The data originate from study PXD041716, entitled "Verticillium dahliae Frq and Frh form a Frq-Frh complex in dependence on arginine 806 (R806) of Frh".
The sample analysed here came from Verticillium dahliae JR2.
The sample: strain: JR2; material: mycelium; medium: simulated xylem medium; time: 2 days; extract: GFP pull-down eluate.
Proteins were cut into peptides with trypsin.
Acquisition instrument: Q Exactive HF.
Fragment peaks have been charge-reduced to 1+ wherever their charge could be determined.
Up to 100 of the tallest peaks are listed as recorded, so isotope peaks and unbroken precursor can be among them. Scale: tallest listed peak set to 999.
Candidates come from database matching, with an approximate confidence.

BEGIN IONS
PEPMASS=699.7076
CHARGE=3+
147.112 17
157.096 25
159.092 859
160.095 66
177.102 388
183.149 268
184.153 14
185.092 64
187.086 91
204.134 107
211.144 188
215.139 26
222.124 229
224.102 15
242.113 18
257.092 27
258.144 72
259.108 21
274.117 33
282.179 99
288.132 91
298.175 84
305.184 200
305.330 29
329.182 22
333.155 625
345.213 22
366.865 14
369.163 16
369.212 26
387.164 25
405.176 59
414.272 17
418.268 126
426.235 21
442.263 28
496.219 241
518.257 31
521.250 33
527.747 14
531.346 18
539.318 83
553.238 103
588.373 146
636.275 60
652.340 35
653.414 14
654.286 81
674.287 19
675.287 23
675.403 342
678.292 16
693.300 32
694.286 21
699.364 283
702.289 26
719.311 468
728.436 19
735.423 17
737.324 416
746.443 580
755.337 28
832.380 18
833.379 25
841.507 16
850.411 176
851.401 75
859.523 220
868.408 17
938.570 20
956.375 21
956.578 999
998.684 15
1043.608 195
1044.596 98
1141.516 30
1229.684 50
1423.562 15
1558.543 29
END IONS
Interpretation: (+57.02)-FQYGTTIWSPLASGLLTGK
Confidence: leaning, 75%
Observed mass: 2096.101 Da
Fragment assignments:
ion	m/z
y1	147.11
internal SP-CO	157.10
immonium W	159.09
immonium W M+1	160.10
a1	177.10
internal PL-CO	183.15
internal PL-CO M+1	184.15
internal SP	185.09
y2	204.13
internal PL	211.14
internal TI	215.14
internal SGL	258.14
internal WS	274.12
internal PLA	282.18
internal SPL	298.18
y3	305.18
internal LASG	329.18
b2	333.16
internal SPLA	369.21
y4	418.27
internal PLASG	426.24
b3	496.22
y5	531.35
internal PLASGL	539.32
b4	553.24
y6	588.37
b5-H2O	636.28
b5	654.29
y7	675.40
y8-H2O	728.44
b6-H2O	737.32
y8	746.44
b6	755.34
y9-H2O	841.51
b7-H2O	850.41
b7-NH3	851.40
y9	859.52
b7	868.41
y10-H2O	938.57
y10	956.58
y11	1043.61
b9	1141.52
y12	1229.68